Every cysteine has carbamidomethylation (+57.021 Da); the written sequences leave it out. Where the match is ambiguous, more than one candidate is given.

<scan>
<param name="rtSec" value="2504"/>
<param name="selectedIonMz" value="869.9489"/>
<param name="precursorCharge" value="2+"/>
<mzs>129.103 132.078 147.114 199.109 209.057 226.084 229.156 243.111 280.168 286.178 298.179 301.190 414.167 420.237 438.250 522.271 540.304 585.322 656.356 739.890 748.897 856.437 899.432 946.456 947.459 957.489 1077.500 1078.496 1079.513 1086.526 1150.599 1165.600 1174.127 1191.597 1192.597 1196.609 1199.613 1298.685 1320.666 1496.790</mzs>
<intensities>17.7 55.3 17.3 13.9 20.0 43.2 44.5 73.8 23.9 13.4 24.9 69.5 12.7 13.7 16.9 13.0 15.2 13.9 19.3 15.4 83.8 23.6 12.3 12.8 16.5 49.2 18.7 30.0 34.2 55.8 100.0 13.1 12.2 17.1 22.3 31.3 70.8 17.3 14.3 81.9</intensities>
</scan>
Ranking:
1. NQPTVLETAEAFHPGK, 99%
Mods: none; Calculated monoisotopic mass: 1737.8686 Da; Mass error: +8.4 ppm; Matched intensity: 62%; Bond coverage: 11 of 15; Protein's organism: Homo sapiens; Observed mass: 1737.883 Da
Ion assignments: 129.103: y1-18; 147.114: y1; 199.109: internal-PT; 226.084: b2-17; 243.111: b2; 280.168: internal-PTV-18; 298.179: internal-PTV; 301.190: y3; 420.237: y4-18; 438.250: y4; 522.271: b5-18; 540.304: internal-PTVLE; 585.322: y5; 656.356: y6; 739.890: y14-18(2+); 748.897: y14(2+); 856.437: y8; 957.489: y9; 1086.526: y10; 1199.613: y11; 1298.685: y12; 1496.790: y14

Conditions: Sample source (organism): Homo sapiens. Dissociation method: HCD.